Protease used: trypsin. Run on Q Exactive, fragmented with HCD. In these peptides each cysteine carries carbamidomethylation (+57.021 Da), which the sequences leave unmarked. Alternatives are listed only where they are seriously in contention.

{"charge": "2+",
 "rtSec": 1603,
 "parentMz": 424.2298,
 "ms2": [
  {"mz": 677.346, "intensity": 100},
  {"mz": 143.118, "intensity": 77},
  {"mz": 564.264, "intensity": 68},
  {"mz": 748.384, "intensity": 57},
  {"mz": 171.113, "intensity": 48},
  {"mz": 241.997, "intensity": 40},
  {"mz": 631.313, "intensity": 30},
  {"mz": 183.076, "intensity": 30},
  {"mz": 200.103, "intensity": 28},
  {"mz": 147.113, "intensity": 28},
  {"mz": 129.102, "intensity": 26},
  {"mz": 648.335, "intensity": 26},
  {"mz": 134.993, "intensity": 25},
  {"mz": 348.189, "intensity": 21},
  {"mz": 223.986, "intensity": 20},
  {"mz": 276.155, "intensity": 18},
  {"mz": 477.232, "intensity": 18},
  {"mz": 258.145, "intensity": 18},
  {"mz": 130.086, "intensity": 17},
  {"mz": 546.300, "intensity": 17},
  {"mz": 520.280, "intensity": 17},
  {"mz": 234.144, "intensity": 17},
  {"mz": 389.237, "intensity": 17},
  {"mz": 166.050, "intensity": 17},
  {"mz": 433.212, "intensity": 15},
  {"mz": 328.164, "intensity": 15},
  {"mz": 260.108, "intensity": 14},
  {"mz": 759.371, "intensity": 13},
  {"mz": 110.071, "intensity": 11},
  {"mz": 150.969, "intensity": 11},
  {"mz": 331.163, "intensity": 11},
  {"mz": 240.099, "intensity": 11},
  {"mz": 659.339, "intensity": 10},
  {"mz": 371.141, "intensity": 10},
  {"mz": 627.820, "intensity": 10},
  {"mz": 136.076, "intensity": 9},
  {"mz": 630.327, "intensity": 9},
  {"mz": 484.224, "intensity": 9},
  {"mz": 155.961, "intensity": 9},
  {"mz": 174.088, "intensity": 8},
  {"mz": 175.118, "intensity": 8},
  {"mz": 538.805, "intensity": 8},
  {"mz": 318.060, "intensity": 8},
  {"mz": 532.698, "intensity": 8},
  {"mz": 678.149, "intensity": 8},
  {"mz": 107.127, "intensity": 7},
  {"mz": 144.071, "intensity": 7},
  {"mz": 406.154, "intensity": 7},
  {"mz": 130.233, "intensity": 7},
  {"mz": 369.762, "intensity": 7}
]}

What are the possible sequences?
VALSENSK
Confidence in the match: 99%
Other contenders: -

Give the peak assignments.
129.102: y1-H2O
130.086: y1-NH3
143.118: a2
147.113: y1
171.113: b2
234.144: y2
331.163: y3-NH3
348.189: y3
477.232: y4
564.264: y5
659.339: y6-H2O
677.346: y6
748.384: y7

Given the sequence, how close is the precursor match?
The calculated value is m/z 424.2296, and the resulting error is +0.4 ppm.

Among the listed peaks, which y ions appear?
y1, y2, y3, y4, y5, y6 and y7.

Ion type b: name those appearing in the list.
b2.